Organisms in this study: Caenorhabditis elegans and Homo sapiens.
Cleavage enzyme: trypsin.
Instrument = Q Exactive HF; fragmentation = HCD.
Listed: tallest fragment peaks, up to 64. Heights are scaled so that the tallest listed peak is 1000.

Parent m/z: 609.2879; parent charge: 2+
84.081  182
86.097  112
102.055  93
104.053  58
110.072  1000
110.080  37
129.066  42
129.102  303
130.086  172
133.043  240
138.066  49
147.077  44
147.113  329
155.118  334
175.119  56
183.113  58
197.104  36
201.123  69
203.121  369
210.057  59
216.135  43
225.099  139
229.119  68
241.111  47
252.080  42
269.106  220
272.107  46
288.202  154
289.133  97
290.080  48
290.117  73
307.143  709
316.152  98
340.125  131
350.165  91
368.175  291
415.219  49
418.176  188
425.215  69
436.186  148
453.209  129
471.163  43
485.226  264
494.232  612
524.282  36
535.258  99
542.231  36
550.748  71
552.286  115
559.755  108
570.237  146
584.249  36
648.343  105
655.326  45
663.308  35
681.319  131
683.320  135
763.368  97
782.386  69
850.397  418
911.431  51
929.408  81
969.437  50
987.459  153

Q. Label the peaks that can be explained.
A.
y1 +K 147.113
y2 +C[+57.0215] 307.143
y3 +E 436.186
y4 +V 535.258
y5 +I 648.343
y6 +D 763.368
y7 +S 850.397
y8 +H 987.459
y8(2+) 494.232
y9(2+) +M 559.755
b3 +VMH 368.175
b5 +SD 570.237
b6 +I 683.320
b7 +V 782.386
b8 +E 911.431
y1-H2O 129.102
y1-NH3 130.086
y2-H2O 289.133
y2-NH3 290.117
y3-H2O 418.176
y8-H2O 969.437
y8-H2O(2+) 485.226
y9-H2O(2+) 550.748
b3-H2O 350.165
a2 203.121
a6 655.326
internal HS-CO 197.104
internal DI-CO 201.123
internal HS 225.099
internal DI 229.119
internal MH-CO 241.111
internal MH 269.106
internal EC[+57.0215] 290.080
internal SDI 316.152
internal HSD 340.125
internal SDIV 415.219
internal HSDI 453.209
internal MHSD 471.163
imm(K-NH3) 84.081
imm(L/I) 86.097
imm(E) 102.055
imm(M) 104.053
imm(H) 110.072
imm(C(cam)) 133.043

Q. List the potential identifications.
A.
1. VMHSDIVEC[+57.0215]K, 99%

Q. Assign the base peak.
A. Peak at m/z 110.072, assigned imm(H): the immonium ion of histidine.

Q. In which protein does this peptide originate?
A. Nematode cuticle collagen N-terminal domain-containing protein (col-124, Q9NAR3, Caenorhabditis elegans), residues 45 to 54.